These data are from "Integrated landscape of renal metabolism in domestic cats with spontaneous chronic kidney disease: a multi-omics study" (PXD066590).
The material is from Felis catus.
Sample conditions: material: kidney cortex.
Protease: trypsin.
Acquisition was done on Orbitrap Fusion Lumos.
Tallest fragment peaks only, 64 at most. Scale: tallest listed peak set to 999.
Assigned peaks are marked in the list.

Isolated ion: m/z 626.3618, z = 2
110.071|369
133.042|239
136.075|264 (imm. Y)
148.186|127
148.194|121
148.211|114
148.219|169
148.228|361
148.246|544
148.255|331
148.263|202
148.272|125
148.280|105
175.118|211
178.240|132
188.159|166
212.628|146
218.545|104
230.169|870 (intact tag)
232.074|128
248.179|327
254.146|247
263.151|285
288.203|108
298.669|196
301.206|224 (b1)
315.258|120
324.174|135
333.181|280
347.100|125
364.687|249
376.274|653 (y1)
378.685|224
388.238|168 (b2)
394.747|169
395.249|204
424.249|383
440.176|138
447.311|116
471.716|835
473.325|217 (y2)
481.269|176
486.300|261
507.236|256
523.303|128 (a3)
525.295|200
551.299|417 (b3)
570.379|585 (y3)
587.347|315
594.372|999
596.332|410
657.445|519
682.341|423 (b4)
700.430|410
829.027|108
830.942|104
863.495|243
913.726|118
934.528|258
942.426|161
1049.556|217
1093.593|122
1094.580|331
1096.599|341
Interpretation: [TMT6plex]-ASYMPPK[TMT6plex], probability 0.95
PTMs: a TMT 6/10/11-plex tag on the N-terminus and a TMT 6/10/11-plex tag on K7
Error: -0.7 ppm
Share of listed intensity explained: 23%
Backbone bonds with an ion: 6 of 6
Protein match: L-fuconate dehydratase (ENOSF1, A0ABI7WES6)
Taxon: Felis catus
Measured neutral mass: 1250.709 Da
Stretches of unproven order: none
Another precursor seems to contribute: [TMT6plex]-GHTAC[Carbamidomethyl]ADAYLTPTIR (3+), giving y1 175.118, y2 288.203, b2 424.249, y4 486.300, b3 525.295, y5 587.347, b4 596.332, y6 700.430, y7 863.495, y8 934.528, b7 942.426, y9 1049.556